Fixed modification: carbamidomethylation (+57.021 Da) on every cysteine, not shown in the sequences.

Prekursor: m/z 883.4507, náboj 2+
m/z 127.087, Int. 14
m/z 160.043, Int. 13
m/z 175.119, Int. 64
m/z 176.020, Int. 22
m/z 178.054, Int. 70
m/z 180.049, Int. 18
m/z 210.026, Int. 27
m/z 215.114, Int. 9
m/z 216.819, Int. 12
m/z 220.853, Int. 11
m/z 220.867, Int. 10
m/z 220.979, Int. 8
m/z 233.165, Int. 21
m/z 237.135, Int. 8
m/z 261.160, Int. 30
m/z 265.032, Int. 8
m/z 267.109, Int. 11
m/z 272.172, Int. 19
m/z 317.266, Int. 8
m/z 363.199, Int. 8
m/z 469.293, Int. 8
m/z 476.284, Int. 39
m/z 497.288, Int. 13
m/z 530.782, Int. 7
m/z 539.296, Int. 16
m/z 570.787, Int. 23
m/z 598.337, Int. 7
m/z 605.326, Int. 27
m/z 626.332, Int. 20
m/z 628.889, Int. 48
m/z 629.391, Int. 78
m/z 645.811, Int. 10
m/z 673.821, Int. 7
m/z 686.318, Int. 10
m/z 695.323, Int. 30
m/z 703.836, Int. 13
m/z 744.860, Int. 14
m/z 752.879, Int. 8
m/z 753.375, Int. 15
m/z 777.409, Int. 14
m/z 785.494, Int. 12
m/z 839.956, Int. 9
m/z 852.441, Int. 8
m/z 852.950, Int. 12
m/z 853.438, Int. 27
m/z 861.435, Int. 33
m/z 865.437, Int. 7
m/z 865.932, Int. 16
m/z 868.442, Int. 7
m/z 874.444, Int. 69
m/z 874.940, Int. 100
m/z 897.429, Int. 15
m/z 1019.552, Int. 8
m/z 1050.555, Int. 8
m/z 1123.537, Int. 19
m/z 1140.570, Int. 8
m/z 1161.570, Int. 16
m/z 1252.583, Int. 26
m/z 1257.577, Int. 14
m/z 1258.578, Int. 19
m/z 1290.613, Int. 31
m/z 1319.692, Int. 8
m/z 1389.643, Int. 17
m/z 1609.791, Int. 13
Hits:
  LFVHESRYEELTSR, near certain
Elemental formula: C78H120N22O25; Explained intensity: 52%; Cleavages seen: 10 of 13; Protein: aldehyde dehydrogenase (NAD(+)) (NITINOP_2690, A0A0S4KWV5); Position in protein: 306-319
Annotated peaks:
* 175.119 = y_1
* 363.199 = y_3
* 476.284 = y_4
* 605.326 = y_5
* 897.429 = y_7
* 1140.570 = y_9
* 570.787 = y_9(2+)
* 703.836 = y_11(2+)
* 753.375 = y_12(2+)
* 261.160 = b_2
* 497.288 = b_4
* 626.332 = b_5
* 1161.570 = b_9
* 1290.613 = b_10
* 645.811 = b_10(2+)
* 752.879 = b_12(2+)
* 1123.537 = y_9-17
* 1252.583 = y_10-17
* 1389.643 = y_11-17
* 695.323 = y_11-17(2+)
* 744.860 = y_12-17(2+)
* 852.441 = b_7-17
* 233.165 = a_2
* 469.293 = a_4
* 598.337 = a_5
* 874.444 = p-18(2+)
* 874.940 = p-17(2+)
* 237.135 = internal VH
* 267.109 = internal HE

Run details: Sample origin: Candidatus Nitrospira inopinata. Enzymatic digestion was performed using trypsin. Mass spectrometer: Q Exactive HF. Fragmentation method: HCD.